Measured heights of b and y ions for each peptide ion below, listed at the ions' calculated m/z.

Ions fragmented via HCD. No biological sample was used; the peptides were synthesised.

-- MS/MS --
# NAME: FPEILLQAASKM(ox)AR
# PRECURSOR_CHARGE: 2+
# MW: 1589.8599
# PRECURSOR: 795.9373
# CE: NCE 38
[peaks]
1346.746 | 4.1 y12
1217.703 | 6.1 y11
1104.619 | 23.5 y10
991.535 | 37.7 y9
983.556 | 1.0 b9
912.519 | 1.0 b8
878.451 | 39.8 y8
841.482 | 3.1 b7
750.393 | 33.7 y7
722.403 | 7.1 y13++
713.423 | 5.1 b6
679.356 | 19.4 y6
609.355 | 4.1 y11++
608.318 | 12.2 y5
600.339 | 17.3 b5
552.813 | 3.1 y10++
521.286 | 3.1 y4
496.271 | 3.1 y9++
487.255 | 37.7 b4
439.729 | 3.1 y8++
393.191 | 3.1 y3
374.171 | 100.0 b3
246.156 | 7.1 y2
245.128 | 52.1 b2
175.119 | 13.3 y1

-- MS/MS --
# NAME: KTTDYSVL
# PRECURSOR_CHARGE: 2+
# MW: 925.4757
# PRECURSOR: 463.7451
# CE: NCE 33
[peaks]
795.388 | 18.0 b7
696.320 | 44.0 b6
609.288 | 19.0 b5
446.225 | 26.0 b4
348.664 | 2.0 b6++
331.198 | 4.0 b3
231.170 | 13.0 y2
230.150 | 4.0 b2
132.102 | 100.0 y1

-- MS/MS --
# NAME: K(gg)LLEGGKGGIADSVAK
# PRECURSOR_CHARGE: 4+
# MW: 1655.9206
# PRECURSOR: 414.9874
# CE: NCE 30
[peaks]
817.441 | 79.0 y9
760.420 | 19.0 y8
712.399 | 11.0 b6
703.398 | 10.0 y7
651.357 | 23.0 y14++
627.346 | 7.0 b12++
598.356 | 10.0 b4
594.815 | 83.0 y13++
590.314 | 55.0 y6
530.293 | 87.0 y12++
519.277 | 59.0 y5
501.783 | 18.0 y11++
477.772 | 15.0 b9++
473.272 | 19.0 y10++
469.313 | 61.0 b3
404.250 | 64.0 y4
356.229 | 100.0 b2
317.218 | 23.0 y3
218.150 | 85.0 y2
159.113 | 12.0 y3++
147.113 | 82.0 y1

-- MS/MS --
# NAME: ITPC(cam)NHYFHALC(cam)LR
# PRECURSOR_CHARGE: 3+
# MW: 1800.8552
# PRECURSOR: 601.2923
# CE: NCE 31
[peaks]
1330.647 | 3.0 y10
1216.604 | 4.0 y9
1079.546 | 13.0 y8
916.482 | 20.0 y7
844.893 | 7.0 y13++
794.369 | 100.0 y12++
769.414 | 22.0 y6
745.843 | 30.0 y11++
665.827 | 16.0 y10++
632.355 | 31.0 y5
608.806 | 9.0 y9++
561.318 | 16.0 y4
540.276 | 4.0 y8++
458.745 | 3.0 y7++
448.234 | 7.0 y3
385.211 | 11.0 y6++
288.203 | 3.0 y2
215.139 | 25.0 b2
175.119 | 8.0 y1

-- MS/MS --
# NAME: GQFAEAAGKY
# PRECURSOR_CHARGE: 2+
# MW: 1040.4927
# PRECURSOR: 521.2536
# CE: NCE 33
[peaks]
856.420 | 62.0 y8
709.352 | 45.0 y7
638.314 | 31.0 y6
604.273 | 1.0 b6
533.235 | 1.0 b5
509.272 | 32.0 y5
438.235 | 24.0 y4
428.714 | 1.0 y8++
404.193 | 3.0 b4
367.198 | 29.0 y3
333.156 | 19.0 b3
310.176 | 18.0 y2
186.087 | 100.0 b2
182.081 | 13.0 y1

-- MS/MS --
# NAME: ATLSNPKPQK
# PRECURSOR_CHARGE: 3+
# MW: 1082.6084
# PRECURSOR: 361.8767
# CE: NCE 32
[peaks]
798.447 | 35.0 y7
711.415 | 13.0 y6
597.372 | 60.0 y5
500.319 | 11.0 y4
456.269 | 7.0 y8++
399.727 | 12.0 y7++
372.224 | 100.0 y3
356.211 | 9.0 y6++
299.190 | 12.0 y5++
275.171 | 6.0 y2
173.092 | 18.0 b2
147.113 | 11.0 y1

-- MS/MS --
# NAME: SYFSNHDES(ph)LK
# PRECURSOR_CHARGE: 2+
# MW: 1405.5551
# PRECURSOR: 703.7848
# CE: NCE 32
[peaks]
1156.467 | 12.0 y9
1009.399 | 17.0 y8
980.374 | 7.0 b8
922.367 | 10.0 y7
851.332 | 29.0 b7
808.324 | 8.0 y6
736.305 | 8.0 b6
671.265 | 7.0 y5
578.737 | 17.0 y9++
427.195 | 8.0 y3
398.171 | 22.0 b3
260.197 | 23.0 y2
251.103 | 100.0 b2
147.113 | 62.0 y1

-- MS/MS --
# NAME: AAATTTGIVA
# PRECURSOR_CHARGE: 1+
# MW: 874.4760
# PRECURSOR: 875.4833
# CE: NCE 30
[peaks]
786.436 | 17.0 b9
687.367 | 75.5 b8
574.283 | 100.0 b7
561.324 | 11.3 y6
460.277 | 11.3 y5
416.214 | 20.8 b5
315.166 | 69.8 b4
214.119 | 35.8 b3
189.123 | 35.8 y2
143.081 | 18.9 b2

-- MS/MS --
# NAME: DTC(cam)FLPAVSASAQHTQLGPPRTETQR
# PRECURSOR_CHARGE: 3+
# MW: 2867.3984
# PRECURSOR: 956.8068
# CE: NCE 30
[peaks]
1246.654 | 5.4 y23++
1173.120 | 10.8 y22++
1118.052 | 67.6 b21++
1116.578 | 100.0 y21++
1068.051 | 2.7 y20++
1032.533 | 5.4 y19++
984.522 | 5.4 y8
982.998 | 16.2 y18++
939.482 | 5.4 y17++
903.964 | 5.4 y16++
637.265 | 8.1 b5
524.181 | 18.9 b4
377.113 | 24.3 b3
217.082 | 2.7 b2
175.119 | 2.7 y1

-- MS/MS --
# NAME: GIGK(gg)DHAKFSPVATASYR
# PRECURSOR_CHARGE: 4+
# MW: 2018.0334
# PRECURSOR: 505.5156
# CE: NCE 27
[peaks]
1252.643 | 1.0 b11
1226.653 | 1.0 y11
1155.591 | 2.0 b10
921.490 | 1.0 b8
864.457 | 4.0 y8
793.395 | 2.0 b7
767.405 | 6.0 y7
762.402 | 8.0 b14++
722.358 | 2.0 b6
717.878 | 2.0 y13++
711.878 | 35.0 b13++
676.359 | 39.0 b12++
668.336 | 99.0 y6
649.349 | 3.0 y12++
626.825 | 26.0 b11++
616.983 | 28.0 y16+++
597.976 | 2.0 y15+++
597.299 | 100.0 y5
585.299 | 3.0 b5
578.299 | 28.0 b10++
561.293 | 2.0 b16+++
549.783 | 2.0 y10++
534.783 | 3.0 b9++
508.604 | 2.0 b14+++
496.251 | 86.0 y4
476.248 | 2.0 y9++
474.921 | 3.0 b13+++
470.272 | 2.0 b4
461.249 | 1.0 b8++
451.242 | 5.0 b12+++
433.235 | 4.0 y12+++
432.732 | 5.0 y8++
425.214 | 79.0 y3
418.219 | 27.0 b11+++
409.556 | 2.0 y11+++
397.201 | 1.0 b7++
338.182 | 9.0 y2
334.672 | 3.0 y6++
299.153 | 14.0 y5++
248.629 | 4.0 y4++
228.134 | 2.0 b3
213.111 | 1.0 y3++
175.119 | 7.0 y1
171.113 | 24.0 b2

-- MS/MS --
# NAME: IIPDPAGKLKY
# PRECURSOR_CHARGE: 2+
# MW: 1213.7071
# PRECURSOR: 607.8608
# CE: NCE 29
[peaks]
988.546 | 30.0 y9
891.493 | 4.0 y8
776.466 | 35.0 y7
608.377 | 4.0 y5
551.319 | 4.0 y10++
494.777 | 100.0 y9++
446.250 | 5.0 y8++
388.737 | 50.0 y7++
310.176 | 3.0 y2
227.175 | 23.0 b2
182.081 | 3.0 y1